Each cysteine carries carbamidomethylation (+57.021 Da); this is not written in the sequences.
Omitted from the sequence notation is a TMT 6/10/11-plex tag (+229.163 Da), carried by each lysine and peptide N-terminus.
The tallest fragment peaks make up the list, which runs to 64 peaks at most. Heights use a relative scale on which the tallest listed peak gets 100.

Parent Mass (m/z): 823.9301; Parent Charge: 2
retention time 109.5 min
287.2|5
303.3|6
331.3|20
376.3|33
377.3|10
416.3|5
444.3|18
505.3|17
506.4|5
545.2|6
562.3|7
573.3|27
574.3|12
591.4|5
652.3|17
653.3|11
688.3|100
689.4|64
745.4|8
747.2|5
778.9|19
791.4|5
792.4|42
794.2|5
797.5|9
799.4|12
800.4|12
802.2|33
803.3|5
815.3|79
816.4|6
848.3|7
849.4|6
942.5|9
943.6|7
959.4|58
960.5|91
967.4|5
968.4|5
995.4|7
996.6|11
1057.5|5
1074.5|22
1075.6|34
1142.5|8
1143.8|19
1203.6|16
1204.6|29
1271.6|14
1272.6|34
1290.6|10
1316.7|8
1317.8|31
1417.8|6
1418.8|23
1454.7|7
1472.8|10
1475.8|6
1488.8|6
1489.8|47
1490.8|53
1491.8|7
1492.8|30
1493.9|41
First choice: TIEDCFFEK
Estimated probability: 0.99
Also possible: none close
Modifications: only the fixed ones
Chemical formula: C69[13C]8H117N13[15N]2O22S
Monoisotopic mass: 1645.8427 Da
Precursor mass error: +1.8 ppm
Share of listed intensity explained: 41%
Backbone bonds with an ion: 8 of 8
Source protein: V-type proton ATPase subunit (PAPYR_3653, A0ABQ8UM46)
Species: Paratrimastix pyriformis
Stretches of unproven order: none
Annotation:
y1: 376.3
y2: 505.3
y3: 652.3
y4: 799.4
y5: 959.4
y6: 1074.5
y7: 1203.6
y8: 1316.7
b1: 331.3
b2: 444.3
b3: 573.3
b4: 688.3
b5: 848.3
b6: 995.4
b7: 1142.5
b8: 1271.6
y5-NH3: 942.5
y6-NH3: 1057.5
a1: 303.3
a2: 416.3
a3: 545.2
a6: 967.4
prec-H2O^2: 815.3
y1 iso1: 377.3
y2 iso1: 506.4
b3 iso1: 574.3

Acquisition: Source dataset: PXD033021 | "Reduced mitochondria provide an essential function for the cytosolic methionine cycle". This sample is of Paratrimastix pyriformis origin. Recorded for this sample: material: cells; tmt channels: differential centrifugation subcellular fractions (LOPIT). Proteolysis was carried out with trypsin. Tandem mass spectra were obtained on Orbitrap Fusion by means of CID fragmentation. Fragments were measured at unit resolution, so match them within 0.5 m/z.